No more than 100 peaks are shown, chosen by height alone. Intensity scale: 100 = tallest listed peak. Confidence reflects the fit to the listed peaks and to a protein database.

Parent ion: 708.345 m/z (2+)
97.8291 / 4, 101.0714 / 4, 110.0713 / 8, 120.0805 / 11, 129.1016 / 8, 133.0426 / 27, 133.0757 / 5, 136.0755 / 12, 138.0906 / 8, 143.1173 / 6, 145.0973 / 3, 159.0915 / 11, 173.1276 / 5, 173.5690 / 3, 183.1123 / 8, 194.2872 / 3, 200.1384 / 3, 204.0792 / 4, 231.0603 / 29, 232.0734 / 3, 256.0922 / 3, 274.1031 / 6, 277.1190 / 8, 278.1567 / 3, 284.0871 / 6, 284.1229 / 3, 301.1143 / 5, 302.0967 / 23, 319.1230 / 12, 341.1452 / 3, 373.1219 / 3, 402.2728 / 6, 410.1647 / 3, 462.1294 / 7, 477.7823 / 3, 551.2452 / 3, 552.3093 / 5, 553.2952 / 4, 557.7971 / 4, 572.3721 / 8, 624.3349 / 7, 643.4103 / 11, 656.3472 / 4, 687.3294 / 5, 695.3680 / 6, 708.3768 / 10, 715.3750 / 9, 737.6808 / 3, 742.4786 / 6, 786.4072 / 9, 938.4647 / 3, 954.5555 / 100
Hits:
- DDAC(cam)PDVAGLAALK [99%]
Formula: C59H98N16O22S
Theoretical neutral mass: 1414.6762 Da
Matched intensity: 56%
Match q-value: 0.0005
Matched peaks:
mz,ion
129.1016,y1-H2O
133.0426,imm. C(cam)
204.0792,int. AC(cam)-CO
231.0603,b2
232.0734,int. AC(cam)
274.1031,a3
284.0871,b3-H2O
302.0967,b3
402.2728,y4
462.1294,b4
477.7823,y10 2+
553.2952,int. PDVAGL
557.7971,y11 2+
572.3721,y6
643.4103,y7
742.4786,y8
954.5555,y10

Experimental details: Origin (species): Flavobacterium johnsoniae. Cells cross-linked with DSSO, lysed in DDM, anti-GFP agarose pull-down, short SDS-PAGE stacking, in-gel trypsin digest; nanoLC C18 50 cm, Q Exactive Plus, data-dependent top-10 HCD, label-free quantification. Recorded for this sample: strain: CJ1827 (streptomycin-resistant derivative of ATCC 17061); material: cell lysate; medium: Casitone Yeast Extract (CYE); extract: anti-GFP co-immunoprecipitation after DSSO cross-linking. The proteins had been digested by trypsin. Instrument used: Q Exactive Plus. Fragment peaks have been charge-reduced to 1+ wherever their charge could be determined.